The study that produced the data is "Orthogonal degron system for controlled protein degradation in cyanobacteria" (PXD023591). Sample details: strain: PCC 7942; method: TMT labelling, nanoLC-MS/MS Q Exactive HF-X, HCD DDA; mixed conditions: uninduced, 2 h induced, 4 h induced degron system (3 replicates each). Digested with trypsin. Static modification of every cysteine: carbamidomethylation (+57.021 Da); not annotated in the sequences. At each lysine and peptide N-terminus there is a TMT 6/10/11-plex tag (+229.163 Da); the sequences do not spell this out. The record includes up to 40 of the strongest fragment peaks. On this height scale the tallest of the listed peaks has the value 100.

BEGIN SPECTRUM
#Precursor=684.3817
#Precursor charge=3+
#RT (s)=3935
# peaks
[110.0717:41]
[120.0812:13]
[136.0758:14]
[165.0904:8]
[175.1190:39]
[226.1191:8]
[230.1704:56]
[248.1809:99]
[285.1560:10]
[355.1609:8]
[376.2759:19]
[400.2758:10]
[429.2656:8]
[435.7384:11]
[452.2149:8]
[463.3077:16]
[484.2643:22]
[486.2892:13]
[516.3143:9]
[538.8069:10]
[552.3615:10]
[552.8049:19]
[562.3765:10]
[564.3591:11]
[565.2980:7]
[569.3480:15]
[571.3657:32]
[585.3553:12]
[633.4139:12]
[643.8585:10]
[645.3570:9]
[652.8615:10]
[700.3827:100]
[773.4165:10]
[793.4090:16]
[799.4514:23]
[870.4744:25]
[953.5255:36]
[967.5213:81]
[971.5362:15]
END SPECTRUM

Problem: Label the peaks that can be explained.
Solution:
- 175.1190: y1 +R
- 516.3143: y4 +IID
- 645.3570: y5 +E
- 773.4165: y6 +Q
- 435.7384: y7^2+ +P
- 967.5213: y8 +P
- 484.2643: y8^2+
- 429.2656: b2 +AQ
- 486.2892: b3 +G
- 585.3553: b4 +V
- 700.3827: b5 +D
- 799.4514: b6 +V
- 971.5362: b8 +AT
- 953.5255: b8-H2O
- 226.1191: PQ internal
- 285.1560: QGV internal
- 355.1609: PQE internal
- 452.2149: PPQE internal
- 565.2980: PPQEI internal
- 230.1704: cleaved tag

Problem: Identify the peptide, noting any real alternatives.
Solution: AQGVDVATIPPQEIIDR (prob. 99%)